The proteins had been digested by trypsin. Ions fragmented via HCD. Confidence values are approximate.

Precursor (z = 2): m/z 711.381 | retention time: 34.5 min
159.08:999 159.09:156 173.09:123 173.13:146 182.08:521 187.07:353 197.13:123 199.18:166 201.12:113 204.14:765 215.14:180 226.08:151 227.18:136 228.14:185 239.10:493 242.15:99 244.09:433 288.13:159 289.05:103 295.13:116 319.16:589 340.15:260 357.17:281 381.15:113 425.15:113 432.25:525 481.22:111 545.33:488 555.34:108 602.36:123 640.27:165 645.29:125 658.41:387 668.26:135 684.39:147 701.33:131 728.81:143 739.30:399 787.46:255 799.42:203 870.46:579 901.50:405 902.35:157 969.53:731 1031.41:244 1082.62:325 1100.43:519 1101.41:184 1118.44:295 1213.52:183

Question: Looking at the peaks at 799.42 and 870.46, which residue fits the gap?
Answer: They sit 71.04 apart, and that matches alanine (A) (residue mass 71.04).

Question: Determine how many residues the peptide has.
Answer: Length: 13 residues.

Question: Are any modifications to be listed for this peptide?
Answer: None.

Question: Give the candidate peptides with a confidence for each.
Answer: KLEALEDAVLTGY (99%)

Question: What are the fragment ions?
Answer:
| m/z | ion |
|---|---|
| 182.08 | y1 |
| 239.10 | y2 |
| 340.15 | y3 |
| 555.34 | b5 |
| 684.39 | b6 |
| 799.42 | b7 |
| 870.46 | b8 |
| 969.53 | b9 |
| 1082.62 | b10 |

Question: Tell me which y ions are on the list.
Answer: y1, y2 and y3.

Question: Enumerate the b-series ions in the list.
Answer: b5, b6, b7, b8, b9 and b10.